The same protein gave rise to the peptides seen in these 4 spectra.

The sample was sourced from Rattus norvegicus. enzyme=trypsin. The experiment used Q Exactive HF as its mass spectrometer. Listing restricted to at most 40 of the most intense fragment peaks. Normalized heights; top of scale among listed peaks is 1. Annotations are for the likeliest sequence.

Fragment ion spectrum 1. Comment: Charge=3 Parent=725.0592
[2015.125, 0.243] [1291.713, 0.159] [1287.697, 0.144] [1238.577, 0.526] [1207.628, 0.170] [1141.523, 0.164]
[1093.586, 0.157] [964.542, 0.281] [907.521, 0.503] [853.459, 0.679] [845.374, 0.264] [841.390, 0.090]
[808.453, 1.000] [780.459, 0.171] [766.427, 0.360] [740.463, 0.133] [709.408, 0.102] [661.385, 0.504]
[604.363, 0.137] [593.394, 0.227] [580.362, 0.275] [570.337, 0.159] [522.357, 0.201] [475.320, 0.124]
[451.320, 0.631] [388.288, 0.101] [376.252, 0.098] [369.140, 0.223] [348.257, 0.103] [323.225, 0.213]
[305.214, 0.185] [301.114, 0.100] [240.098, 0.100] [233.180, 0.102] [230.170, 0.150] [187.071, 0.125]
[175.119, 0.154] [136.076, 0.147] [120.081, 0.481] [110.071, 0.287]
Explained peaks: 808.453 = b5; 853.459 = y5; 451.320 = y1; 661.385 = b4; 907.521 = b6; 120.081 = F immonium; 766.427 = y4; 964.542 = b7; 580.362 = y2; 305.214 = cleaved tag; 780.459 = a5; 1207.628 = b9; 1093.586 = b8; 604.363 = b3; 187.071 = int. EG; 475.320 = b2; 348.257 = a1; 709.408 = y3; 301.114 = int. GEN; 376.252 = b1
Peptide: (+304.21)-AVEGFVGENISGEEK(+304.21) (confidence 99%)

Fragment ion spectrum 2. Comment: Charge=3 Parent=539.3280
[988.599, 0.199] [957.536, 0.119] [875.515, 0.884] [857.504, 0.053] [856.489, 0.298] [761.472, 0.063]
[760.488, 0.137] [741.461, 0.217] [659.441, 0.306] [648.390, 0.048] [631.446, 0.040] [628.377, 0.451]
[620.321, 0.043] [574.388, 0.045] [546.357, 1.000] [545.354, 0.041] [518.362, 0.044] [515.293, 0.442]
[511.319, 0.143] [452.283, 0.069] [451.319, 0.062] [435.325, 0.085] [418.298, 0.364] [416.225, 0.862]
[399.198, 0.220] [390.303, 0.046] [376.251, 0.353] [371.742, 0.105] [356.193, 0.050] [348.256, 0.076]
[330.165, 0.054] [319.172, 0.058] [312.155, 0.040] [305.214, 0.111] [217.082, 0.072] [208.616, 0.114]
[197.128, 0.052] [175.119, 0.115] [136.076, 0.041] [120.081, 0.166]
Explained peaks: 546.357 = b2; 875.515 = b5; 416.225 = y4; 628.377 = y6; 515.293 = y5; 418.298 = b1; 659.441 = b3; 856.489 = y8; 399.198 = y4-NH3; 741.461 = y7; 988.599 = b6; 760.488 = b4; 957.536 = y9; 175.119 = y1; 208.616 = y4^2+; 305.214 = cleaved tag; 217.082 = int. TD; 319.172 = y3; 330.165 = int. ITD; 857.504 = b5-H2O; 197.128 = int. VP; 390.303 = a1; 518.362 = a2; 631.446 = a3; 312.155 = int. ITD-H2O
Peptide: (+304.21)-LQITDLLVPGSR (confidence 99%)

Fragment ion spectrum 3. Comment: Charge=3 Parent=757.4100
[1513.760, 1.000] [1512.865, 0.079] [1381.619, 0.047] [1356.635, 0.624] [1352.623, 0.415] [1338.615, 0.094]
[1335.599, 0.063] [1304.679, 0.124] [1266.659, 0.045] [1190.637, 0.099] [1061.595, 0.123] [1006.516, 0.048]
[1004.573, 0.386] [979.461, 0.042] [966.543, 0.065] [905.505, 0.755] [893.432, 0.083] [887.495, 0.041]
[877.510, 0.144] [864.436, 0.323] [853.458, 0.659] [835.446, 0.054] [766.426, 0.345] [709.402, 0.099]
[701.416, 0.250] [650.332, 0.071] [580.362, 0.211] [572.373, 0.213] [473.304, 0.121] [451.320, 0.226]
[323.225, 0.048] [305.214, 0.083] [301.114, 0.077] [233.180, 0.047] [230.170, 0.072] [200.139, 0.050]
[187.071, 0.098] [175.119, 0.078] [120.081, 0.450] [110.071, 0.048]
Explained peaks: 905.505 = b6; 853.458 = y5; 120.081 = F immonium; 1004.573 = b7; 766.426 = y4; 701.416 = b4; 451.320 = y1; 572.373 = b3; 580.362 = y2; 877.510 = a6; 1304.679 = b10; 1061.595 = b8; 473.304 = b2; 709.402 = y3; 1190.637 = b9; 187.071 = int. EG; 305.214 = cleaved tag; 301.114 = int. GEN; 966.543 = y6; 835.446 = y5-H2O; 1266.659 = y9; 887.495 = b6-H2O
Peptide: (+304.21)-PAVEGFVGENISGEEK(+304.21) (confidence 99%)

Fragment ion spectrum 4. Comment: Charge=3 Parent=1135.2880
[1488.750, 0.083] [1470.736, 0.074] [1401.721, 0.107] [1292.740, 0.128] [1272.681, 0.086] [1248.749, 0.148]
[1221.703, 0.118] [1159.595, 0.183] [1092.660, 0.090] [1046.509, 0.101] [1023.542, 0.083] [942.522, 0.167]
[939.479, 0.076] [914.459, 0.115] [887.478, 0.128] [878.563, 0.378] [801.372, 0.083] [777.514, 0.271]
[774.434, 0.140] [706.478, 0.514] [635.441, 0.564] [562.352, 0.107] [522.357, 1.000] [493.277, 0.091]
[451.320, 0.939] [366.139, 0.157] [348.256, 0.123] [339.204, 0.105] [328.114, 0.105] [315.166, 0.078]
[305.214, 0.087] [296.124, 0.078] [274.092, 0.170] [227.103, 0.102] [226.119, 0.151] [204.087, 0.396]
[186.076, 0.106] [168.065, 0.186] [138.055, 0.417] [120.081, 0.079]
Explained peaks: 522.357 = y2; 451.320 = y1; 635.441 = y3; 706.478 = y4; 878.563 = y6; 777.514 = y5; 1159.595 = b12; 226.119 = int. PQ; 1292.740 = y10; 1221.703 = y9; 914.459 = b10-H2O; 1401.721 = b14; 339.204 = int. PQL; 1046.509 = b11; 1092.660 = y8; 305.214 = cleaved tag; 1272.681 = b13; 801.372 = b9-H2O; 1488.750 = b15; 315.166 = b3; 1470.736 = b15-H2O
Peptide: LSNVSSSGSINLLESPQLATLAEDVTAALAK(+304.21) (confidence 99%)

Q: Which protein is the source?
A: Microtubule-associated protein 2 (Map2, P15146).